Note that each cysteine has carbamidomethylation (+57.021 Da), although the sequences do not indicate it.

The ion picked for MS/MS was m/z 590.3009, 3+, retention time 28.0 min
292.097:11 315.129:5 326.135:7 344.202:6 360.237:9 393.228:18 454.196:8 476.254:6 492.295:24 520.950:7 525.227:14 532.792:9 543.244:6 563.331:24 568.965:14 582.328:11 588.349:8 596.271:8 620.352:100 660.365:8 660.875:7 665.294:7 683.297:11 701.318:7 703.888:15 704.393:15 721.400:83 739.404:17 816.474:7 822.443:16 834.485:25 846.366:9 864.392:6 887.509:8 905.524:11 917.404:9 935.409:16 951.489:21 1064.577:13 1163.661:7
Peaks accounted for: {"y3": 360.237, "y5": 588.349, "y7": 822.443, "y8": 951.489, "y8++": 476.254, "y9": 1064.577, "y9++": 532.792, "y10": 1163.661, "y10++": 582.328, "y12++": 660.365, "y13++": 703.888, "y14++": 739.404, "b3": 292.097, "y13++ iso1": 704.393}
Leading candidate: SGM(+15.99)ASGVVIESFLDKGR
Estimated probability: 99%
Next best: nothing close
PTMs: oxidation on M3
Molecular formula: C75H125N21O26S
Calculated monoisotopic mass: 1767.8825 Da
Precursor error: -0.9 ppm
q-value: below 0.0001
Measured neutral mass: 1767.881 Da
Probable second peptide in the scan: EVDQAASYALTGAVFAR (3+, m/z 590.30): y3 393.228, y4 492.295, b5 543.244, y5 563.331, y6 620.352, y7 721.400, y8 834.485, y9 905.524, b9 935.409

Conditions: Protease used: trypsin. Mass spectrometer Orbitrap Exploris 480, fragmentation HCD.